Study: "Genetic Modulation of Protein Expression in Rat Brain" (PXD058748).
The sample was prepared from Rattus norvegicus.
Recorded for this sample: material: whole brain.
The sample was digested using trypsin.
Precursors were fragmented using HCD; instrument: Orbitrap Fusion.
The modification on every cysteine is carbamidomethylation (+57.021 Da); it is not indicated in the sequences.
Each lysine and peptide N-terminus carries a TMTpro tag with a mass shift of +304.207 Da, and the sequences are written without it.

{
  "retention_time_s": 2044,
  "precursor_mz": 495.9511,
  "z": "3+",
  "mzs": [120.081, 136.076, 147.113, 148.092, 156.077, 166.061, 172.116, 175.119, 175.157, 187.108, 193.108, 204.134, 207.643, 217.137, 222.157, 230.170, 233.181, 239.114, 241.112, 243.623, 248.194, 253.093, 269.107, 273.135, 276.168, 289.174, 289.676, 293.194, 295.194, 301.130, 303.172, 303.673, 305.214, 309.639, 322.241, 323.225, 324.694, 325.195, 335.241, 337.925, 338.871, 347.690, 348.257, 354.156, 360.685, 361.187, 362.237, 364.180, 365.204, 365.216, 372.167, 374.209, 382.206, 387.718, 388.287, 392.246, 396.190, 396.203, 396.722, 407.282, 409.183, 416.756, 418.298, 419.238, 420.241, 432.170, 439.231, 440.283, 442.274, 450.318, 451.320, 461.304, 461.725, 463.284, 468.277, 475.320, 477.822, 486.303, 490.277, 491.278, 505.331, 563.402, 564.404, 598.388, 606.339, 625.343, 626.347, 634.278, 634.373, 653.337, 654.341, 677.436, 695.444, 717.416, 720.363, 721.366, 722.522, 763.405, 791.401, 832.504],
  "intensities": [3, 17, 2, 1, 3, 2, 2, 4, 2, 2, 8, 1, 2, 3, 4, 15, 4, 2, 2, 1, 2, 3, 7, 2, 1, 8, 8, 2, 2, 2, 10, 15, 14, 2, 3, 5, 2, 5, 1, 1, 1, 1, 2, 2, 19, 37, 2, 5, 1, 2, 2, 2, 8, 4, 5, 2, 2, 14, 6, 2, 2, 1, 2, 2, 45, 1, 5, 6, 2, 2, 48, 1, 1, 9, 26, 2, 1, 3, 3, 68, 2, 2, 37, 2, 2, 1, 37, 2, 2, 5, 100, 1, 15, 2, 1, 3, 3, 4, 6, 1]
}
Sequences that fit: {"DAYHMLK": "99%"}
PTMs: only the fixed ones
Precursor error: +0.5 ppm
Share of listed intensity explained: 59%
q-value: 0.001
Observed mass: 1484.831 Da
Peak labels: immonium Y at 136.08 | internal HM-CO at 241.11 | internal HM at 269.11 | internal YH-CO at 273.14 | internal YH at 301.13 | whole tag at 305.21 | internal AYH at 372.17 | a1 at 392.25 | b4²⁺ at 396.20 | y4²⁺ at 416.76 | b1 at 420.24 | internal YHM at 432.17 | y1 at 451.32 | b5²⁺ at 461.73 | a2 at 463.28 | p-NH3³⁺ at 490.28 | b2 at 491.28 | y2 at 564.40 | a3 at 626.35 | b3 at 654.34 | y3-H2O at 677.44 | y3 at 695.44 | a4 at 763.41 | b4 at 791.40 | y4 at 832.50